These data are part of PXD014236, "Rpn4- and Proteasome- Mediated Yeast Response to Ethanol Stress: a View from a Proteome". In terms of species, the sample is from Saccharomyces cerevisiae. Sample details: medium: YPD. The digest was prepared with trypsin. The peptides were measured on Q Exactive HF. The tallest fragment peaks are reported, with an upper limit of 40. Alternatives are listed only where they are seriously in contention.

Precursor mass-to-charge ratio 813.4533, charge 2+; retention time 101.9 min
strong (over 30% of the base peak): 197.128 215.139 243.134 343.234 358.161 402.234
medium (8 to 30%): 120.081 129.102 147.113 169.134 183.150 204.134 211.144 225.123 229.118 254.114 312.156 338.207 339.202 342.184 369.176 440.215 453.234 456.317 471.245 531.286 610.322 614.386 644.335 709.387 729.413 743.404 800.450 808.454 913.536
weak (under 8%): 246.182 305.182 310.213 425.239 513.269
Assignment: EILDELIADGTLPVK (very strong)
Formula: C73H124N16O25
Intensity explained: 71%
Protein: Chromo domain-containing protein 1 (CHD1, P32657)
Observed mass: 1624.892 Da
Stretches of unproven order: E1-I2, L3-D4, E5-L6, G10-T11
Ions assigned: 147.11 (y1), 246.18 (y2), 343.23 (y3), 456.32 (y4), 614.39 (y6), 729.41 (y7), 800.45 (y8), 913.54 (y9), 243.13 (b2), 471.25 (b4), 129.10 (y1-H2O), 225.12 (b2-H2O), 338.21 (b3-H2O), 453.23 (b4-H2O), 215.14 (a2), 169.13 (int. PV-CO), 183.15 (int. LP-CO), 197.13 (int. PV), 211.14 (int. LP), 229.12 (int. LD), 310.21 (int. LPV), 358.16 (int. LDE)